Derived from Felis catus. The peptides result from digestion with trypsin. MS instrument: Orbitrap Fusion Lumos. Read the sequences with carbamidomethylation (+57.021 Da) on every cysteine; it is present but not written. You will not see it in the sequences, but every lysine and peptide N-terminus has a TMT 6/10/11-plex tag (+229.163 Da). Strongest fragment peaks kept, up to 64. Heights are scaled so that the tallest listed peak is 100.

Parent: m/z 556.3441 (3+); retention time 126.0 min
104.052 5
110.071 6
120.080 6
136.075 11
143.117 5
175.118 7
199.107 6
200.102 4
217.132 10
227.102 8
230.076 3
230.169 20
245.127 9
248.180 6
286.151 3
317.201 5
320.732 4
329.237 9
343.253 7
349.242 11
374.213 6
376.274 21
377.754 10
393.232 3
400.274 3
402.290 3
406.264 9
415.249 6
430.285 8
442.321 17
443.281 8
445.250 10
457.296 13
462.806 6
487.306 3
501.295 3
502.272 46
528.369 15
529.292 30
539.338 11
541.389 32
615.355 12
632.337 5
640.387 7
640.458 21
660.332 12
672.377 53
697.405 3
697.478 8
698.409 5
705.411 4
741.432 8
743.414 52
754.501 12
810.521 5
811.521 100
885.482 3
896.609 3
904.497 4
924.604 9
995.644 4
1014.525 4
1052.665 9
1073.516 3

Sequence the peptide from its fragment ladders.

Charge 3+ and m/z 556.3441 put the neutral mass of the precursor at 1666.010 Da.

The y series is read from the C-terminus and starts from water plus a proton (19.018):
y1 175.118: +156.100 = R
y3 374.213: +199.095 = possibly A + Q
y4 445.250: +71.037 = A
y5 502.272: +57.022 = G
y6 615.355: +113.083 = L/I
y7 672.377: +57.022 = G
y8 743.414: +71.037 = A
The last y ion falls 923.60 short of MH+, which corresponds to residues not identified by this step

The b ladder begins at 1.007 (a proton) and is read from the N-terminus:
b1 329.237: +328.230 = V with the terminal +229.16
b2 442.321: +113.084 = L/I
b3 541.389: +99.068 = V
b4 640.458: +99.069 = V
b5 697.478: +57.020 = G
b6 754.501: +57.023 = G
b7 811.521: +57.020 = G
b8 924.604: +113.083 = L/I
b9 995.644: +71.040 = A
b10 1052.665: +57.021 = G

What the steps support is VLVVGGGLAGLGA<199.095>R; they leave the rest open. L = Leu or Ile.

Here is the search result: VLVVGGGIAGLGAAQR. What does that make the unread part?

- AQ: calculated 199.096, observed 199.095
Total: 1666.009 Da calculated, 1666.010 Da from the precursor.

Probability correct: 99%
Assigned peaks: b7 at 811.521; y7 at 672.377; y8 at 743.414; y5 at 502.272; b3 at 541.389; b4 at 640.458; intact tag at 230.169; b2 at 442.321; b6 at 754.501; y6 at 615.355; y4 at 445.250; b10 at 1052.665; b1 at 329.237; b8 at 924.604; b5 at 697.478; y1 at 175.118; y3 at 374.213; b9 at 995.644; internal-AQ at 200.102; a8 at 896.609; y2-NH3 at 286.151